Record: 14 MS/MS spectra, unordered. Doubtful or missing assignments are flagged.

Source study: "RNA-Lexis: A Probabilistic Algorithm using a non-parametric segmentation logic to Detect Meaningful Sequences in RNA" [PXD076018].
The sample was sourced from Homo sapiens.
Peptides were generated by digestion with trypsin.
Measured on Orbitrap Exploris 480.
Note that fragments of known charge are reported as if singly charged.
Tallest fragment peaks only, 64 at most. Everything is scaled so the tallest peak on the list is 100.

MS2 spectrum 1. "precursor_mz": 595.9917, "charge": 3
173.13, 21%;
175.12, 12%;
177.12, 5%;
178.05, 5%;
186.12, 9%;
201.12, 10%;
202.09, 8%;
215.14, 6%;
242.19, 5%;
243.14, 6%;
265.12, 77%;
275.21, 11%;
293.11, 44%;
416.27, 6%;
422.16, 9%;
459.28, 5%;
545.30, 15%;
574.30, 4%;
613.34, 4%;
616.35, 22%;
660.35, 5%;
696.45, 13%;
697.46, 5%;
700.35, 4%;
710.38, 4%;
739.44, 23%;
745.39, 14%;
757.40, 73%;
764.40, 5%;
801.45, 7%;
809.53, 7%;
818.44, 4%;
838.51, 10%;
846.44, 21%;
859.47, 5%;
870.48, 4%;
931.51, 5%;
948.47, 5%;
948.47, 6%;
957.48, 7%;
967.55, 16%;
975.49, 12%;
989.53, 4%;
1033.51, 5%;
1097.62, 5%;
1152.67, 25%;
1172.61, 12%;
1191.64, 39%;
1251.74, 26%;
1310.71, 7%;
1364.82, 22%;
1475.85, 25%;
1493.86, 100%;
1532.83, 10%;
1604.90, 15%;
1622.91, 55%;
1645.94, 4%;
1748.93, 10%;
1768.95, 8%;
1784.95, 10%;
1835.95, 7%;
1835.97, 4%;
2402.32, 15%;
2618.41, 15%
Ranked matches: {"YEEIVK[Carbamidomethyl]EVSTYIKK": "90%"}
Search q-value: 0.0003
Assignments:
1493.86  y12
265.12  a2
1622.91  y13
293.11  b2
1251.74  y10
1475.85  y12-H2O
1152.67  y9
739.44  y6
1364.82  y11
967.55  y8
1604.90  y13-H2O
275.21  y2
838.51  y7
422.16  b3
215.14  EI-CO internal
243.14  EI internal
242.19  IK internal
948.47  b7

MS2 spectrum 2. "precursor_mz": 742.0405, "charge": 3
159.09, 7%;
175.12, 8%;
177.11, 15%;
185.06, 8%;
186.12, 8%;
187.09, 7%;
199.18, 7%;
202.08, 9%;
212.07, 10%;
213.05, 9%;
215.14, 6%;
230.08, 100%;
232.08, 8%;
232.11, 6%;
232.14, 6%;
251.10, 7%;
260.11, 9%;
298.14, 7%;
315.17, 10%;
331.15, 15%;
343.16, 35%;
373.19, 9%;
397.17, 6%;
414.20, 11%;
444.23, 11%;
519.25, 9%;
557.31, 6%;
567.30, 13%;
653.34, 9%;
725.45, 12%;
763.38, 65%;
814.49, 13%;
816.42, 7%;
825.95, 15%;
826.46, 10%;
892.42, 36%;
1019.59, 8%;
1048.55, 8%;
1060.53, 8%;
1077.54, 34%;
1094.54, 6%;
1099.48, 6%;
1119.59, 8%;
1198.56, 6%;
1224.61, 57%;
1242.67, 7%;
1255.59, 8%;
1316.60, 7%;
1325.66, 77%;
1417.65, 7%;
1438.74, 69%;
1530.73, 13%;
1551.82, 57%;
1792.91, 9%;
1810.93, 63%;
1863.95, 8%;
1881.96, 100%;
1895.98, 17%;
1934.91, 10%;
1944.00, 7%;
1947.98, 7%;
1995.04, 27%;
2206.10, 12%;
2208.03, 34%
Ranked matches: {"DNIAC[Carbamidomethyl]VILTFK[Carbamidomethyl]EPFGTEGR": "90%"}
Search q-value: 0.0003
Source protein: Glucose-6-phosphate 1-dehydrogenase (G6PD, P11413)
Assignments:
230.08  b2
1881.96  y16
1325.66  y11
1438.74  y12
763.38  y7
1810.93  y15
1551.82  y13
1224.61  y10
892.42  y8
343.16  b3
1077.54  y9
1995.04  y17
825.95  y14²⁺
331.15  AC[Carbamidomethyl]V internal
414.20  b4
444.23  IAC[Carbamidomethyl]V internal
212.07  b2-H2O
315.17  a3
260.11  C[Carbamidomethyl]V internal
202.08  a2
213.05  b2-NH3
373.19  C[Carbamidomethyl]VI internal
1792.91  y15-H2O
519.25  y5
1863.95  b16
175.12  y1
232.08  AC[Carbamidomethyl] internal
215.14  LT internal
232.11  C[Carbamidomethyl]V-CO internal
232.14  y2

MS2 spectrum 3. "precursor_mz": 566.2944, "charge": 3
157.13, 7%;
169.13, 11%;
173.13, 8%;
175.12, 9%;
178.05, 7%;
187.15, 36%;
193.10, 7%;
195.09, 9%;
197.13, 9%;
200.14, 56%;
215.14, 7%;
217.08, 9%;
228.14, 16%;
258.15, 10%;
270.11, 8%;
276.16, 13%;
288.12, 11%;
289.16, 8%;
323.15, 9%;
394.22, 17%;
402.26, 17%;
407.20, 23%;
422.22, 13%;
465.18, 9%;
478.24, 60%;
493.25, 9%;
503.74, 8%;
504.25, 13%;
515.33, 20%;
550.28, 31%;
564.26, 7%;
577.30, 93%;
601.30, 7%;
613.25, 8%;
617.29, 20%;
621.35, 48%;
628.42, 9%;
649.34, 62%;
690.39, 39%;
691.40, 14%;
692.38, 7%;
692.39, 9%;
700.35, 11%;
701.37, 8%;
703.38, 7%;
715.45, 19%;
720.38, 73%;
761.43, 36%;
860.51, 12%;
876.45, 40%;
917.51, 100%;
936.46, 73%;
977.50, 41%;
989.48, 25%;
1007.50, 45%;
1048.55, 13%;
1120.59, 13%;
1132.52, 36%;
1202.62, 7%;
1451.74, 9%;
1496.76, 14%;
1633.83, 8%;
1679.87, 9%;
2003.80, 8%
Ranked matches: {"[Carbamidomethyl]-GLGHQVATDALVAMEK": "60%", "GLGH[Carbamidomethyl]QVATDALVAMEK": "10%"}
Assignments under the best match:
577.30  y5
720.38  b7
936.46  b9
649.34  b6
478.24  y4
200.14  a2
621.35  a6
1007.50  b10
977.50  y9
876.45  y8
690.39  y6
761.43  y7
550.28  b5
989.48  b10-H2O
407.20  y3
394.22  a4
228.14  b2
422.22  b4
504.25  b10²⁺
276.16  y2
1120.59  b11
1048.55  y10
288.12  ATD internal
258.15  y2-H2O
217.08  TD internal
692.39  a7
195.09  GH internal
1451.74  y14-H2O
323.15  GHQ internal
270.11  ATD-H2O internal
1202.62  b12-NH3

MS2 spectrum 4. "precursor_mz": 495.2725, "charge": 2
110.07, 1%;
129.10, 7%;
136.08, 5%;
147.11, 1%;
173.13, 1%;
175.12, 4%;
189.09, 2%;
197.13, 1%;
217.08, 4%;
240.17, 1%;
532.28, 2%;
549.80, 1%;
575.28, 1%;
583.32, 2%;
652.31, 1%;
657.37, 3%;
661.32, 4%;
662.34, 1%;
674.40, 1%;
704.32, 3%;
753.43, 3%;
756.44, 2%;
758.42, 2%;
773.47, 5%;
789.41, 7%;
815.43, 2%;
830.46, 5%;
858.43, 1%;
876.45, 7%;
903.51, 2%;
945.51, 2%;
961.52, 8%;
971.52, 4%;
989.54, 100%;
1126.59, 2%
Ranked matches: {"LSKEEK[Carbamyl]GR": "85%"}
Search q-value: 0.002
Source protein: Scaffold attachment factor B1 (SAFB, Q15424)
Assignments:
876.45  y7
789.41  y6
175.12  y1
661.32  y5
815.43  b7
758.42  b6
532.28  y4
858.43  y7-H2O
173.13  a2

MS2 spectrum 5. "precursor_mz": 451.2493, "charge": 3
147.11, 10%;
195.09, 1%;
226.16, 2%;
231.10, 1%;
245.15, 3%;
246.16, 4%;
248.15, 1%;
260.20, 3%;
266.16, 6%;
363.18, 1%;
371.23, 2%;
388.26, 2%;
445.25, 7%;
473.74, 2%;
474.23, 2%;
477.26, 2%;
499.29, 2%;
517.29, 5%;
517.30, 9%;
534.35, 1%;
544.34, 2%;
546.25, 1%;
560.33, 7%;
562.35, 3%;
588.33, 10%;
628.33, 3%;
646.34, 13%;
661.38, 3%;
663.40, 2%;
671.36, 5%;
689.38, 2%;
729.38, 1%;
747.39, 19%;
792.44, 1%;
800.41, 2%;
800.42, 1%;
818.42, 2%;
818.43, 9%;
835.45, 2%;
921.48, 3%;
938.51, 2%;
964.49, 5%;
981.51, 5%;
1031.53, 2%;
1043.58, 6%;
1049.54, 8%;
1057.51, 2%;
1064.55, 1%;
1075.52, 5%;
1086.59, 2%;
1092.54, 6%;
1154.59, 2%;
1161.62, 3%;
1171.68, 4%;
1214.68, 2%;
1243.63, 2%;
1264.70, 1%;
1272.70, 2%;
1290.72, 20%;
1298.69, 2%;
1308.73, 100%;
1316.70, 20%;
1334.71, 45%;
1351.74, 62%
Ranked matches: {"HKPK[Carbamyl]ATEEQLK": "80%"}
Assignments:
1351.74  p
747.39  y6
646.34  y5
147.11  y1
588.33  b5-NH3
517.30  y4
818.43  y7
445.25  p-H2O³⁺
1092.54  b9
266.16  b2
964.49  b8
517.29  b4-NH3
1075.52  b9-NH3
260.20  y2
628.33  y5-H2O
689.38  b6-NH3
835.45  b7
818.42  b7-NH3
1214.68  y10
1086.59  y9
388.26  y3
473.74  b8-H2O²⁺
474.23  b8-NH3²⁺
499.29  y4-H2O
371.23  y3-NH3
248.15  b2-H2O
800.42  y7-H2O
729.38  y6-H2O
1064.55  a9

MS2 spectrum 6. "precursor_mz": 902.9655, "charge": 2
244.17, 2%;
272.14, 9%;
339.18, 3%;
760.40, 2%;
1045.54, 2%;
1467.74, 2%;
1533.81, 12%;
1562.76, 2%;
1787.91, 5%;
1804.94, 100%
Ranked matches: {"RN[Deamidated]FILDQTNVSAAAQR": "60%"}
Assignments:
1804.94  p
1533.81  y14
272.14  b2
1045.54  y10
760.40  b6

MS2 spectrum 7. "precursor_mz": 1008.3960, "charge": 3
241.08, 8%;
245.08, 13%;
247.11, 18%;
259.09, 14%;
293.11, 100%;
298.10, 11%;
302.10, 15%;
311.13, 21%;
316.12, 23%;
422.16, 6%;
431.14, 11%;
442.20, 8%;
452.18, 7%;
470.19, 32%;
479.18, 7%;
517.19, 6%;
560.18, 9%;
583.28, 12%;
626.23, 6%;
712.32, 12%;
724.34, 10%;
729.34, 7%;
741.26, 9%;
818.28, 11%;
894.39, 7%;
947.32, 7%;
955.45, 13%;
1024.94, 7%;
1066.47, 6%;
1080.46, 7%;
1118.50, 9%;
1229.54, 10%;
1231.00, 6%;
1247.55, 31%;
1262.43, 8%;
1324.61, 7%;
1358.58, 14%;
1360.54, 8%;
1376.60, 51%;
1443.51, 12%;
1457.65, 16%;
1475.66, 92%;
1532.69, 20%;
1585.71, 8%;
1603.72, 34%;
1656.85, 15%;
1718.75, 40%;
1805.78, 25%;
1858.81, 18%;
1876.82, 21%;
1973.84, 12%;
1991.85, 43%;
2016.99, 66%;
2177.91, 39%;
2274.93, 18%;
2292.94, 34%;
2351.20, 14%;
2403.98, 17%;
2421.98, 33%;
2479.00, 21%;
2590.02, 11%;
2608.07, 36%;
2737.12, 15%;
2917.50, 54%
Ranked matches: unassigned

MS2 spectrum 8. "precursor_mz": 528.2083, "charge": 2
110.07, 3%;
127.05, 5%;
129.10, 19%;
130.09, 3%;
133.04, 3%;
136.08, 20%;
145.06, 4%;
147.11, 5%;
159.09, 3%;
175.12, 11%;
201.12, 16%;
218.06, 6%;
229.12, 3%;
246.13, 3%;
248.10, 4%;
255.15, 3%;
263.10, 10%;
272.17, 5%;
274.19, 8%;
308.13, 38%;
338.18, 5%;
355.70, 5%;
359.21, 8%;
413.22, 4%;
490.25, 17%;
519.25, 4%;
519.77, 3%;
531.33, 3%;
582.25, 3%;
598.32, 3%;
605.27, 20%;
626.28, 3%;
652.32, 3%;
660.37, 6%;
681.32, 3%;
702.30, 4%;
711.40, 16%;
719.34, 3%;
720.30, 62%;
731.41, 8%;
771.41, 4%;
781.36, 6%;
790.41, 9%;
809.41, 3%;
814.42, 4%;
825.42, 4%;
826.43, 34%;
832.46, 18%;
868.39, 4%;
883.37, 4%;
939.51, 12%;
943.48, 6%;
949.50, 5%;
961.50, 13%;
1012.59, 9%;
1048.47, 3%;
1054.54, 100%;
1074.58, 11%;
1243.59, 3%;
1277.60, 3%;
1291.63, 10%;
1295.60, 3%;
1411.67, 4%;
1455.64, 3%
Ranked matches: {"[Carbamidomethyl]-DYDDMSPR": "75%", "D[Carbamidomethyl]YDDMSPR": "15%"}
Source protein: Heterogeneous nuclear ribonucleoprotein K (HNRNPK, P61978)
Assignments under the best match:
720.30  y6
308.13  a2
605.27  y5
136.08  Y immonium
490.25  y4
175.12  y1
359.21  y3
272.17  y2
702.30  y6-H2O
145.06  a1
883.37  y7
255.15  y2-NH3

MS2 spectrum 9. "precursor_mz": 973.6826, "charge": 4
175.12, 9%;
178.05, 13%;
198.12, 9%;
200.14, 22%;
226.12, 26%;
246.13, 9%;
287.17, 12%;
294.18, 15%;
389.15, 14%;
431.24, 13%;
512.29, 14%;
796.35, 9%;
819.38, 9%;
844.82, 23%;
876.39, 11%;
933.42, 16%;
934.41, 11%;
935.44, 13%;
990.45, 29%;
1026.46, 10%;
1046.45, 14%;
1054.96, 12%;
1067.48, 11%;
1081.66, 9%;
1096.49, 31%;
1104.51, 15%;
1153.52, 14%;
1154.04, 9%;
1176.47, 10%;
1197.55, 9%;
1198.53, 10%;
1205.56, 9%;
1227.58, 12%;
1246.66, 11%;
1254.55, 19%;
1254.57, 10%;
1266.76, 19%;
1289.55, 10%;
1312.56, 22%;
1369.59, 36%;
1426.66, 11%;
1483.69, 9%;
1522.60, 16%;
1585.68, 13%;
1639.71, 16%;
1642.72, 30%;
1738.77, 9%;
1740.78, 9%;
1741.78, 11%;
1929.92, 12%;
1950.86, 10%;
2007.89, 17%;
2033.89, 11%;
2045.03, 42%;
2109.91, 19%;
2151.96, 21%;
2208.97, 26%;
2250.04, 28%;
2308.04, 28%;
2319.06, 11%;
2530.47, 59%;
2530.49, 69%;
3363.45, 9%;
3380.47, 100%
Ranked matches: unidentified

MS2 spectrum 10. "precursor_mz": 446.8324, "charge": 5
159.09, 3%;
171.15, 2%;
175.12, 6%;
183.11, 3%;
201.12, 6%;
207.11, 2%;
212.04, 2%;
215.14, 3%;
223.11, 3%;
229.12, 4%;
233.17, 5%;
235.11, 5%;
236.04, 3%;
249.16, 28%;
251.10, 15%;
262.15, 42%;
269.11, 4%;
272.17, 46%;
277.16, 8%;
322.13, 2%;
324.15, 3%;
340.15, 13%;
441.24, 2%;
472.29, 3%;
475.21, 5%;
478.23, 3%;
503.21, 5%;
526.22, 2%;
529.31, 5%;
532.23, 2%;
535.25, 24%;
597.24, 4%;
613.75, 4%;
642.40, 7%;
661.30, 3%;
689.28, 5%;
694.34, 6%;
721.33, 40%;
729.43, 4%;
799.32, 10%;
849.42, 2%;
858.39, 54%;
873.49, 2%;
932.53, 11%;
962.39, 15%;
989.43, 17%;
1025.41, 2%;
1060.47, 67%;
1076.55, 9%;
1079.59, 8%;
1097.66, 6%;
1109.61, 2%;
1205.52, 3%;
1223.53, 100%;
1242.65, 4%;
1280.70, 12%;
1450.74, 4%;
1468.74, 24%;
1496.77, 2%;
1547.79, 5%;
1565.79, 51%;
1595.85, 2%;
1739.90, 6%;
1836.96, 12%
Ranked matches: {"TLRGH[Oxidation]LAKIYAMHWGTDSR isolated at M+1": "90%", "TLRGHLAKIYAM[Oxidation]HWGTDSR isolated at M+1": "5%"}
Assignments under the best match:
1223.53  y10
1060.47  y9
858.39  y7
262.15  y2
721.33  y6
249.16  IY-CO internal
535.25  y5
989.43  y8
340.15  AMH internal
277.16  IY internal
175.12  y1
503.21  YAMH internal
235.11  YA internal
269.11  MH internal
159.09  W immonium
1205.52  y10-H2O
478.23  y4
324.15  HW internal
215.14  b2
526.22  AMHW internal
207.11  YA-CO internal

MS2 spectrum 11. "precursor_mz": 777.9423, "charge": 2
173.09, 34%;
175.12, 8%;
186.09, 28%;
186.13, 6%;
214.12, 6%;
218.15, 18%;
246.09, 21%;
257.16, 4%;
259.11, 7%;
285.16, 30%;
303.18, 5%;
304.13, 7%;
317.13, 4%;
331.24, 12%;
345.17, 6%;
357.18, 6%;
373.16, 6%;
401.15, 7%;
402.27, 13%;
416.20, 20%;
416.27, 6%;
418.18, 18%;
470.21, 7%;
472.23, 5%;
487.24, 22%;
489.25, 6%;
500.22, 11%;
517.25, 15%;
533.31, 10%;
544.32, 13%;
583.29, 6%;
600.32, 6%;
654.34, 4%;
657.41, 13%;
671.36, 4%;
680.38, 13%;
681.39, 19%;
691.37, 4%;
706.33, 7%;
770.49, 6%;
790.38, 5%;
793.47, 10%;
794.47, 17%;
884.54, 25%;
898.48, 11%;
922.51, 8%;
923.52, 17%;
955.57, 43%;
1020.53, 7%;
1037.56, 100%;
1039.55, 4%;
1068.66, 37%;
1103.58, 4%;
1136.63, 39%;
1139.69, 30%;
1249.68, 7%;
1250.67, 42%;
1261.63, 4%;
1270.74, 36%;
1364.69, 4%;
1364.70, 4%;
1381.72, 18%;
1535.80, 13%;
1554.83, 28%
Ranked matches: {"[Carbamidomethyl]-AGVMALANLLQIQR": "55%"}
Assignments:
955.57  y8
1068.66  y9
1270.74  y11
1139.69  y10
285.16  b3
186.09  b2
884.54  y7
487.24  b5
416.20  b4
544.32  y4
657.41  y5
898.48  b9
175.12  y1
600.32  b6
770.49  y6
416.27  y3
303.18  y2
257.16  a3
671.36  b7

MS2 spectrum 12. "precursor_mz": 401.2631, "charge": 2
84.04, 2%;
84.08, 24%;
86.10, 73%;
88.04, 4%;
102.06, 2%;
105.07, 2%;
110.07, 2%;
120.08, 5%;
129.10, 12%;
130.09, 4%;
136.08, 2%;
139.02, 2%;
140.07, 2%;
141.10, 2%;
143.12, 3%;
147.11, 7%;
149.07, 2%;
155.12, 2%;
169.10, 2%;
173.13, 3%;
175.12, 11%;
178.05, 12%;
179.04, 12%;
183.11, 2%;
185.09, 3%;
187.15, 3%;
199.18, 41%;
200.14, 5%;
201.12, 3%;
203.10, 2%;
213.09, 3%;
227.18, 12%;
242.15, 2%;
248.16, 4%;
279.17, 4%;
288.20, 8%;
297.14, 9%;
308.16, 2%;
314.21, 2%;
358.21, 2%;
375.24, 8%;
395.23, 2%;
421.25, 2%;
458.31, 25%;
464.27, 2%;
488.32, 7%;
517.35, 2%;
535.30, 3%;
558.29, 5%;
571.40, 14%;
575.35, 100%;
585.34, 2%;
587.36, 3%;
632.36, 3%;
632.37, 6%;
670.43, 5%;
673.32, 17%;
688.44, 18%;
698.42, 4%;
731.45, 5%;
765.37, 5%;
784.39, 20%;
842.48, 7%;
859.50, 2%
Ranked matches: {"LLSITVR": "70%"}
Assignments:
575.35  y5
86.10  L/I immonium
199.18  a2
688.44  y6
227.18  b2
175.12  y1
375.24  y3
488.32  y4
670.43  y6-H2O
201.12  LS internal
173.13  LS-CO internal
358.21  y3-NH3
183.11  LS-H2O internal
314.21  b3

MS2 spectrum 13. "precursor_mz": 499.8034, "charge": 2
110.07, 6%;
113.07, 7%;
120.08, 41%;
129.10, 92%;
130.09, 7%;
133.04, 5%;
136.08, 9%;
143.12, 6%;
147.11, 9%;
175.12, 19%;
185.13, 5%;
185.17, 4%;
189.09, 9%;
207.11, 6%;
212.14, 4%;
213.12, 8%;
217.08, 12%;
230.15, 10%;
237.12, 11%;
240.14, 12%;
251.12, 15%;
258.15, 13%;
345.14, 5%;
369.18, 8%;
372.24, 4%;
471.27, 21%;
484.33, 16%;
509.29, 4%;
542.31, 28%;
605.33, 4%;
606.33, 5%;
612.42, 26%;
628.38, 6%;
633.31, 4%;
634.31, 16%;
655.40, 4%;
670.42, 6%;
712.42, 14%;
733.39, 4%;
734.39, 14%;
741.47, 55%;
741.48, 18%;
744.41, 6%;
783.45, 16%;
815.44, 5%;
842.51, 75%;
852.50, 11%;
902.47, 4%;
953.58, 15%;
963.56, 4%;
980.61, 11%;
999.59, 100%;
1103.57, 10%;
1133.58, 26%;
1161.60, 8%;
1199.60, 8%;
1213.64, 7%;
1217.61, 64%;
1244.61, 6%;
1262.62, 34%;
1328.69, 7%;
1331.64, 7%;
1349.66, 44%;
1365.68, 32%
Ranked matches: {"[Carbamidomethyl]-VTEKIPVR": "75%"}
Assignments:
129.10  a1
842.51  y7
741.47  y6
612.42  y5
175.12  y1
484.33  y4
258.15  b2
240.14  b2-H2O
230.15  a2
369.18  b3-H2O
628.38  b5

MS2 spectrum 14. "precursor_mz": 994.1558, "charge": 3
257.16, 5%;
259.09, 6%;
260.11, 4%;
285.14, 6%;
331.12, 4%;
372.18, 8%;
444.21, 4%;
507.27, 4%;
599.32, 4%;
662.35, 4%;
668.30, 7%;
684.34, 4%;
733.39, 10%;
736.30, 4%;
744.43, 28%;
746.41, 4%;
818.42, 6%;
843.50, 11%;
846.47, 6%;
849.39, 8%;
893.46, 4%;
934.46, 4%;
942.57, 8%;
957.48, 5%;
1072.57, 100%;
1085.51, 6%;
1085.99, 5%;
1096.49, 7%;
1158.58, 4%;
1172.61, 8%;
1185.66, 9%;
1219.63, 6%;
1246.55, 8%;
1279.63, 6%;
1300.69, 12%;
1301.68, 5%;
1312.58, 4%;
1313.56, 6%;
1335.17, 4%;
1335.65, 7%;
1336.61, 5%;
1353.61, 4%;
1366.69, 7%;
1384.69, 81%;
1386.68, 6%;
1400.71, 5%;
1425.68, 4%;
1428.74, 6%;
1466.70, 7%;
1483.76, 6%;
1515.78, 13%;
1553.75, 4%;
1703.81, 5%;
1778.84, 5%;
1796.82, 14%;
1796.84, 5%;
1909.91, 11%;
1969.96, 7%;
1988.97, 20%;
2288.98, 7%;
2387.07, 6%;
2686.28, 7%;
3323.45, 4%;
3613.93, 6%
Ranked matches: not identified